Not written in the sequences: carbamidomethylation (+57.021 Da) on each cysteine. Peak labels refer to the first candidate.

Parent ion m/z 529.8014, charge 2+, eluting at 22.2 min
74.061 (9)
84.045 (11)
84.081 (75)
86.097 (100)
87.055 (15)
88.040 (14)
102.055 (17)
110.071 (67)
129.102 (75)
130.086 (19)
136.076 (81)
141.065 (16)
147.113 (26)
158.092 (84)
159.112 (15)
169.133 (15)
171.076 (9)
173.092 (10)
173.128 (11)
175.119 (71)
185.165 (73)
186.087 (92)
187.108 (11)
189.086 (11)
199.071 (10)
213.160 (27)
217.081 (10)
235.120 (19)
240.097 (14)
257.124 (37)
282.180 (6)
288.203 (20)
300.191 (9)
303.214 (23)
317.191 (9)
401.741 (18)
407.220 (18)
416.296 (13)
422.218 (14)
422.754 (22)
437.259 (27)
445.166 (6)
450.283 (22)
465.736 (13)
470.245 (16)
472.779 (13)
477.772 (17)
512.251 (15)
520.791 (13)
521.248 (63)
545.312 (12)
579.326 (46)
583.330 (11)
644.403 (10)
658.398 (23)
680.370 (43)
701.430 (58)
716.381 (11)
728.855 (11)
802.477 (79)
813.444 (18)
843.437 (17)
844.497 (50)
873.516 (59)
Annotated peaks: {"175.119": "y1", "303.214": "y2", "416.296": "y3", "644.403": "y5", "701.430": "y6", "802.477": "y7", "401.741": "y7++", "873.516": "y8", "437.259": "y8++", "472.779": "y9++", "186.087": "b2", "257.124": "b3", "240.097": "b3-NH3", "87.055": "a1", "158.092": "a2", "520.791": "p-H2O++", "74.061": "T immonium", "84.081": "K-NH3 immonium", "86.097": "L/I immonium", "88.040": "D immonium"}
Best match: NAATGLDIKR, 0.99
Modifications: none
Molecular formula: C44H79N15O15
Backbone bonds with an ion: 8 of 9
Order not shown by the fragments: L6-D7
Another precursor seems to contribute: LVSVIQNKR, 2+, precursor 528.83. Ions: b2 213.160, b3 300.191, y4 545.312, y5 658.398, y7 844.497

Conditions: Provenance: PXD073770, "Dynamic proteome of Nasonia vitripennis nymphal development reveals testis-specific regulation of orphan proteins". Sampled organism(s): Nasonia vitripennis. Proteins were digested with trypsin. Run on Q Exactive HF.